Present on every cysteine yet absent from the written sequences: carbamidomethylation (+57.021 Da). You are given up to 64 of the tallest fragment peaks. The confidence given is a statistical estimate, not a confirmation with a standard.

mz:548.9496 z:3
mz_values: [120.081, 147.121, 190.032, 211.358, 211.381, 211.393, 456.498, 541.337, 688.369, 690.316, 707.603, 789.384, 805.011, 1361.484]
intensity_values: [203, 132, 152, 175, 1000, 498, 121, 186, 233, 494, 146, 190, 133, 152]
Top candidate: KIADLM[Oxidation]PAVGSDQQR (0.90)
Explained intensity: 29% | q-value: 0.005 | Protein: Slr1855 protein (slr1855, P73606) | Measured neutral mass: 1643.827 Da
Annotation:
541.337 b5
688.369 b6
690.316 y6
789.384 y7

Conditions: Sample species: Synechocystis sp. PCC 6803 substr. GT-I. Recorded for this sample: strain: PCC 6803 substrain GT-I; material: cells; medium: BG-11; setting: turbidostat photobioreactor, artificial day-night light regime, 7% CO2. Proteolysis was carried out with trypsin. Precursors were fragmented using HCD; instrument: Q Exactive HF.